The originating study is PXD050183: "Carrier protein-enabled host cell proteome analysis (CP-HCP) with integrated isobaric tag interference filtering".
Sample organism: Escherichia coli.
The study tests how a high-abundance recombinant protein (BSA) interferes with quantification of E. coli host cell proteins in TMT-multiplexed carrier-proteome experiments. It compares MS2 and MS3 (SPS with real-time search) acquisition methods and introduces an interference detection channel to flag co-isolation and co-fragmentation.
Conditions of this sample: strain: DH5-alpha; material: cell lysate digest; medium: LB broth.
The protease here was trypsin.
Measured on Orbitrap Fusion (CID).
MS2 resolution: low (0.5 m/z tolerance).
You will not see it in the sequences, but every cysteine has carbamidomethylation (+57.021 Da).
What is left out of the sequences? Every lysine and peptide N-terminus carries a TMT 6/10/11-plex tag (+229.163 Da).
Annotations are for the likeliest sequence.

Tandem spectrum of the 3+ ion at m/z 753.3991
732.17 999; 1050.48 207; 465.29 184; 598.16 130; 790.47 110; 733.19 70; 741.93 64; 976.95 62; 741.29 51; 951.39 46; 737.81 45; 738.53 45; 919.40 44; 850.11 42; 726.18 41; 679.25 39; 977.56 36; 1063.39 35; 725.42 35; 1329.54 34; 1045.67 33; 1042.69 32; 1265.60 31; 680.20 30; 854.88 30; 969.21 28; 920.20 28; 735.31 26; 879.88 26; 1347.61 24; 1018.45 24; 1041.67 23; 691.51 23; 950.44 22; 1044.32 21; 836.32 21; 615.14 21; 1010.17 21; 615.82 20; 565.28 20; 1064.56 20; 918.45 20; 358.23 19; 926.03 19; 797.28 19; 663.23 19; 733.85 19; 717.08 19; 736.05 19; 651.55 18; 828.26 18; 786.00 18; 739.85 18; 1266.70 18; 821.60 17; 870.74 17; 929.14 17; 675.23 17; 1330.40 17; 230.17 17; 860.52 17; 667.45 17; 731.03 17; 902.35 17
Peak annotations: 465.29 = b4(2+) | 615.82 = b7(2+) | 679.25 = y5 | 790.47 = b10(2+) | 854.88 = b11(2+) | 919.40 = b12(2+) | 969.21 = b13(2+) | 1329.54 = y11 | 1330.40 = y11 isotope
Peptide: QKVDLSTFSDEEVM[+15.9949]R
Reliability: 99%
Modified residues: oxidation on M14; Elemental formula: C91[13C]8H162N22[15N]2O33S; Calculated mass: 2257.1666 Da; Precursor mass error: +3.9 ppm; Share of listed intensity explained: 16%; Protein: DNA-directed RNA polymerase subunit beta (rpoB, P0A8V4); Residues: 1157-1171; Neutral mass: 2257.175 Da